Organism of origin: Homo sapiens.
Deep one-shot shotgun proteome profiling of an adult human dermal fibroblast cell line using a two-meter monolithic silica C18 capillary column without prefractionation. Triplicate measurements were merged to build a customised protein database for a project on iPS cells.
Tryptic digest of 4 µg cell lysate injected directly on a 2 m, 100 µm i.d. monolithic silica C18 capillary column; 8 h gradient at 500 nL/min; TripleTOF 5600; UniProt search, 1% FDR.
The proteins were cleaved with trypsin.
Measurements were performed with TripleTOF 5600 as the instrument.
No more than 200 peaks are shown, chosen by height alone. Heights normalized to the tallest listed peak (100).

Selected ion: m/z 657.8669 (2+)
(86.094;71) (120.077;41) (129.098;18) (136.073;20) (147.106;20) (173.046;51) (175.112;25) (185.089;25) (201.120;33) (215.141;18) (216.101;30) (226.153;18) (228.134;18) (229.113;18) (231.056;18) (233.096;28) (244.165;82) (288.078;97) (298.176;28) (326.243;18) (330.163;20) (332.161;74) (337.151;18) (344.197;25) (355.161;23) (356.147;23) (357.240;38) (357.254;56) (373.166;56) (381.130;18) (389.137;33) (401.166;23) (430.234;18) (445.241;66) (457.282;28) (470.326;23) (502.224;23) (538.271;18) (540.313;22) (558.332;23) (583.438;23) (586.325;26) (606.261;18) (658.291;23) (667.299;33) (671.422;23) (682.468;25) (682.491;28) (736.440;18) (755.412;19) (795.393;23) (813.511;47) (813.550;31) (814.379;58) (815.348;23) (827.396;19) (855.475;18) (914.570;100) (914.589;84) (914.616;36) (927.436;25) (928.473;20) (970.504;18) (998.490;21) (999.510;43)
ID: GDDITMVLILPK
Match probability: 0.99
Modifications: none
Elemental formula: C59H103N13O18S
Calculated monoisotopic mass: 1313.7265 Da
Matched intensity: 34%
Backbone bonds with an ion: 7 of 11
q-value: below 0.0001
Measured neutral mass: 1313.719 Da
Assignments:
244.165	y2
357.254	y3
470.326	y4
682.491	y6
813.511	y7
914.570	y8
288.078	b3
401.166	b4
502.224	b5
226.153	y2-H2O
827.396	b8-H2O
326.243	VLI internal
330.163	DIT internal
332.161	TMV internal
457.282	MVLI internal
86.094	imm. L/I